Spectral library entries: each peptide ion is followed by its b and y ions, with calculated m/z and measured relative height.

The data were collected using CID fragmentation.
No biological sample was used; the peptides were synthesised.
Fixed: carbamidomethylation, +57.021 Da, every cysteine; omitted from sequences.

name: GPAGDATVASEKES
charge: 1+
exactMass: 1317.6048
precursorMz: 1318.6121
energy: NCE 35
mz: [398.167, 469.204, 570.252, 579.262, 650.299, 669.320, 740.357, 749.368, 827.389, 850.415, 921.452, 956.432, 1036.479, 1084.527, 1093.501, 1164.538, 1213.570, 1261.591]
intensity: [40, 40, 20, 70, 200, 130, 90, 100, 80, 110, 519, 230, 60, 450, 290, 170, 999, 30]
annotation: ["b5", "b6", "b7", "y5", "y6", "b8", "b9", "y7", "b10", "y8", "y9", "b11", "y10", "b12", "y11", "y12", "b13", "y13"]

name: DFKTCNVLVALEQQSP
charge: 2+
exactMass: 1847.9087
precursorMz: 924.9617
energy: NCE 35
mz: [331.161, 391.198, 459.220, 588.262, 652.276, 701.346, 759.885, 766.319, 772.384, 793.914, 823.914, 865.387, 867.430, 871.452, 978.471, 984.536, 1077.540, 1083.604, 1148.577, 1197.647, 1261.661, 1357.678, 1390.703, 1458.726, 1518.762, 1646.821]
intensity: [10, 10, 40, 80, 20, 110, 20, 40, 440, 40, 170, 230, 999, 200, 200, 170, 969, 20, 340, 10, 360, 20, 130, 30, 50, 40]
annotation: ["y3", "b3", "y4", "y5", "b5", "y6", "b13 2+", "b6", "y7", "y14 2+", "b14 2+", "b7", "b15 2+", "y8", "b8", "y9", "b9", "y10", "b10", "y11", "b11", "y12", "b12", "y13", "b13", "b14"]

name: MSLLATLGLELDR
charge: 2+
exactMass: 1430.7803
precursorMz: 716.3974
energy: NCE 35
mz: [290.146, 332.164, 403.230, 445.248, 516.285, 532.273, 550.819, 607.361, 617.333, 645.357, 650.877, 702.378, 730.417, 787.438, 815.462, 900.522, 916.510, 987.547, 1029.565, 1100.631, 1142.649, 1213.715, 1257.676]
intensity: [60, 60, 120, 50, 80, 270, 20, 60, 80, 190, 20, 999, 100, 80, 220, 100, 390, 330, 90, 100, 60, 10, 60]
annotation: ["y2", "b3", "y3", "b4", "b5", "y4", "y10 2+", "y11 2+", "b6", "y5", "y12 2+", "y6", "b7", "b8", "y7", "b9", "y8", "y9", "b10", "y10", "b11", "y11", "b12"]

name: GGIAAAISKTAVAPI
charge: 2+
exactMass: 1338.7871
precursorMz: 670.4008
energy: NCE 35
mz: [229.155, 299.171, 300.192, 370.208, 399.260, 441.246, 470.297, 471.274, 520.809, 554.330, 556.327, 556.837, 571.345, 604.854, 613.379, 641.362, 699.440, 769.457, 786.472, 870.504, 899.556, 941.541, 970.593, 1040.610, 1041.630, 1111.647, 1112.667]
intensity: [410, 20, 290, 20, 30, 60, 20, 10, 50, 110, 80, 30, 30, 180, 50, 70, 90, 40, 170, 40, 90, 90, 50, 639, 390, 999, 589]
annotation: ["y2", "b4", "y3", "b5", "y4", "b6", "y5", "b11 2+", "b12 2+", "b7", "b13 2+", "y12 2+", "y6", "b14 2+", "y13 2+", "b8", "y7", "b9", "y8", "b10", "y9", "b11", "y10", "b12", "y11", "b13", "y12"]

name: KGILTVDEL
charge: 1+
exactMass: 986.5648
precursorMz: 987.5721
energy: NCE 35
mz: [299.208, 412.292, 475.240, 513.340, 576.288, 612.408, 689.372, 727.435, 802.456, 856.477, 859.477]
intensity: [20, 180, 20, 170, 90, 480, 80, 999, 30, 829, 90]
annotation: ["b3", "b4", "y4", "b5", "y5", "b6", "y6", "b7", "y7", "b8", "y8"]

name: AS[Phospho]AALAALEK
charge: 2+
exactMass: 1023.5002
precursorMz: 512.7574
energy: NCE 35
mz: [147.113, 239.043, 276.155, 310.080, 358.221, 381.117, 389.239, 393.740, 460.277, 477.239, 494.201, 531.314, 565.238, 636.275, 644.398, 715.435, 786.472, 878.402, 953.470]
intensity: [30, 100, 100, 60, 20, 260, 250, 50, 500, 40, 180, 999, 10, 30, 739, 350, 240, 40, 20]
annotation: ["y1", "b2", "y2", "b3", "y7 2+", "b4", "y3", "y8 2+", "y4", "y9 2+", "b5", "y5", "b6", "b7", "y6", "y7", "y8", "b9", "y9"]

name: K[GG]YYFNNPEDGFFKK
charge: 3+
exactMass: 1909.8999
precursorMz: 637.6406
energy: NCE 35
mz: [275.208, 313.687, 358.674, 371.200, 406.208, 415.695, 422.276, 435.721, 472.717, 484.248, 521.243, 541.269, 569.272, 585.764, 598.291, 626.366, 643.278, 671.825, 716.340, 741.393, 745.323, 753.357, 818.857, 830.383, 834.888, 870.436, 882.904, 944.426, 967.488, 1081.531, 1170.521, 1285.548]
intensity: [40, 180, 30, 70, 240, 70, 60, 20, 70, 999, 50, 190, 370, 100, 100, 989, 10, 310, 220, 350, 130, 839, 20, 220, 440, 140, 50, 340, 380, 30, 10, 50]
annotation: ["y2", "y5 2+", "b4 2+", "y6 2+", "b2", "b5 2+", "y3", "y7 2+", "b6 2+", "y8 2+", "b7 2+", "y9 2+", "b3", "b8 2+", "y10 2+", "y5", "b9 2+", "y11 2+", "b4", "y6", "b11 2+", "y12 2+", "b12 2+", "b5", "y13 2+", "y7", "b13 2+", "b6", "y8", "y9", "b8", "b9"]

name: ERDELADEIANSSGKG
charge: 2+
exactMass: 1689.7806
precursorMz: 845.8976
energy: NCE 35
mz: [261.156, 286.151, 348.188, 401.178, 435.220, 479.709, 524.749, 530.221, 536.251, 549.263, 571.770, 581.291, 620.300, 628.791, 643.305, 645.812, 672.307, 703.326, 714.342, 715.823, 733.384, 744.334, 781.376, 808.382, 829.369, 862.427, 958.411, 977.453, 1048.491, 1071.495, 1142.532, 1161.575, 1256.575, 1290.617, 1343.607, 1405.644, 1430.639, 1487.661]
intensity: [40, 40, 60, 110, 110, 30, 20, 130, 20, 200, 30, 10, 350, 20, 140, 20, 30, 10, 210, 120, 260, 20, 509, 110, 999, 480, 460, 160, 130, 529, 390, 100, 280, 110, 150, 60, 170, 150]
annotation: ["y3", "b2", "y4", "b3", "y5", "b8 2+", "y11 2+", "b4", "b9 2+", "y6", "b10 2+", "y12 2+", "y7", "b11 2+", "b5", "y13 2+", "b12 2+", "y14 2+", "b6", "b13 2+", "y8", "b14 2+", "y15 2+", "b15 2+", "b7", "y9", "b8", "y10", "y11", "b9", "b10", "y12", "b11", "y13", "b12", "y14", "b13", "b14"]

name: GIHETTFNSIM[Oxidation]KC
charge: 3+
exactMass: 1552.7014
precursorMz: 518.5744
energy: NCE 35
mz: [179.048, 284.135, 307.143, 308.172, 320.158, 327.651, 384.673, 393.693, 437.214, 450.714, 454.179, 458.207, 494.230, 508.731, 538.262, 550.772, 559.254, 567.263, 624.290, 639.310, 654.295, 688.337, 692.305, 768.338, 786.378, 900.421, 987.453]
intensity: [80, 100, 110, 50, 30, 170, 539, 230, 40, 380, 999, 140, 390, 30, 40, 210, 20, 500, 80, 180, 450, 170, 30, 340, 340, 190, 70]
annotation: ["y1", "y4 2+", "y2", "b3", "b6 2+", "y5 2+", "y6 2+", "b7 2+", "b4", "b8 2+", "y3", "y7 2+", "b9 2+", "y8 2+", "b5", "b10 2+", "y9 2+", "y4", "b11 2+", "b6", "y5", "b12 2+", "y11 2+", "y6", "b7", "b8", "b9"]

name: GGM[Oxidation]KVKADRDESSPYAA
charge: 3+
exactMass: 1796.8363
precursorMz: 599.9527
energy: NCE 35
mz: [421.208, 480.258, 489.249, 537.772, 555.739, 645.809, 689.325, 724.315, 737.851, 819.383, 854.902]
intensity: [68, 17, 17, 356, 34, 34, 186, 119, 51, 999, 373]
annotation: ["y4", "b9 2+", "b5", "b10 2+", "y10 2+", "b12 2+", "b13 2+", "y7", "b14 2+", "b15 2+", "b16 2+"]

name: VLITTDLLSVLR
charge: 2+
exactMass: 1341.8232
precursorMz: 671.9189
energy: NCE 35
mz: [213.160, 288.203, 326.244, 387.271, 427.292, 474.303, 528.339, 565.843, 587.388, 622.385, 643.366, 700.472, 756.450, 815.499, 869.534, 916.546, 956.566, 1017.594, 1055.635, 1130.678, 1168.719, 1243.762]
intensity: [150, 190, 130, 230, 120, 999, 60, 400, 300, 20, 210, 170, 240, 260, 549, 400, 130, 789, 60, 619, 90, 10]
annotation: ["b2", "y2", "b3", "y3", "b4", "y4", "b5", "y10 2+", "y5", "y11 2+", "b6", "y6", "b7", "y7", "b8", "y8", "b9", "y9", "b10", "y10", "b11", "y11"]